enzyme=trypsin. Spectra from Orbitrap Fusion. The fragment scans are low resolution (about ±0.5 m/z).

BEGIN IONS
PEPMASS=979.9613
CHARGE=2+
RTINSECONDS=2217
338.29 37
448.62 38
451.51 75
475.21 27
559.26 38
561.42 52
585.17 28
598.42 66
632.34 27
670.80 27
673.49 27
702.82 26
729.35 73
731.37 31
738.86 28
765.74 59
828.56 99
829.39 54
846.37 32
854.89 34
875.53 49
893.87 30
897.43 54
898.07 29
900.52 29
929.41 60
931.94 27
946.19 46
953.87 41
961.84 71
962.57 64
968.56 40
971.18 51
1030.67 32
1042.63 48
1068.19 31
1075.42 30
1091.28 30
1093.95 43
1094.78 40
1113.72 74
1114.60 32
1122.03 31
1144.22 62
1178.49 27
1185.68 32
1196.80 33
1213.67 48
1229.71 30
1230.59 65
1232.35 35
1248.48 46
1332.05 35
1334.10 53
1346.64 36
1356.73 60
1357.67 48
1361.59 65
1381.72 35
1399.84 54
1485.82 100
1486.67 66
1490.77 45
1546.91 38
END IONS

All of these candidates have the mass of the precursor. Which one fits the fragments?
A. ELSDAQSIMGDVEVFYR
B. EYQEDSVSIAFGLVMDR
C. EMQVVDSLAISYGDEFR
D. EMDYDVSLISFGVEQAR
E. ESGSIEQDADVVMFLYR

Option E. Number of matched b and y ions: 2 for A, 1 for B, 1 for C, 3 for D and 13 for E.

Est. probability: 0.99
Matched peaks:
y2+ +YR: 338.29
y4+ +FL: 598.42
y5+ +M: 729.35
y6+ +V: 828.56
y8+ +DV: 1042.63
y9+ +A: 1113.72
y11+ +QD: 1356.73
y12+ +E: 1485.82
b7+: 731.37
b8+ +D: 846.37
b12+: 1230.59
b13+ +M: 1361.59
b9-NH3+: 900.52
b14-H2O+: 1490.77
precursor-H2O++: 971.18
y6+ 13C: 829.39
y9+ 13C: 1114.60
y11+ 13C: 1357.67
y12+ 13C: 1486.67